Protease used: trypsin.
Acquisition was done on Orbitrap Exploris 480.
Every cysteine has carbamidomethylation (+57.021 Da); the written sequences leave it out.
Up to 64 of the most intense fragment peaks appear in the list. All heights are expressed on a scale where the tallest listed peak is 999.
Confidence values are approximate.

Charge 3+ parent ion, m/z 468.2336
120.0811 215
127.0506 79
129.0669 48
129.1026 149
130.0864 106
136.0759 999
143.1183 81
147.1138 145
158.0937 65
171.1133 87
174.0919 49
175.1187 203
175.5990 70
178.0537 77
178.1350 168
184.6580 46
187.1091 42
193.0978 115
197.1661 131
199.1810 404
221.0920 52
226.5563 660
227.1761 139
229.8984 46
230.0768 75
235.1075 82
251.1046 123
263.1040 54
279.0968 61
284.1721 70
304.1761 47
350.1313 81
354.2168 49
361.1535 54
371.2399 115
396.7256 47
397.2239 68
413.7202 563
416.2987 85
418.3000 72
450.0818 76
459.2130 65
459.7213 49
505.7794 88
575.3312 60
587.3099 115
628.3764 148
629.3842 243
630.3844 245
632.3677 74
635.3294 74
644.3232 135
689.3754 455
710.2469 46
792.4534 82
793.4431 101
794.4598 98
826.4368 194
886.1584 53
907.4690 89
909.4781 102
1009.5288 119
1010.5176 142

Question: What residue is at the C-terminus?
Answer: Arginine (R)

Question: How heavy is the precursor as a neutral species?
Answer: 1401.679 Da, from (m/z − 1.00728) × 3.

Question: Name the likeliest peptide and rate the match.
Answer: GGDYAIHGGGFPVR [secure]

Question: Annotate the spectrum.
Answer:
  175.1187 y1
  371.2399 y3
  575.3312 y5
  689.3754 y7
  826.4368 y8
  413.7202 y8++
  505.7794 y10++
  587.3099 y11++
  230.0768 b3
  158.0937 y1-NH3
  354.2168 y3-NH3
  120.0811 immonium F
  136.0759 immonium Y

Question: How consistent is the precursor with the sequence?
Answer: Against the calculated m/z of 468.2336, the error is 0.0 ppm.

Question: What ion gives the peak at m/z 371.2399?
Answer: Peak m/z 371.2399 -> y3: the last 3 residues (PVR), charge 1+.

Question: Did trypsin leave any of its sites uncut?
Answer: None were missed.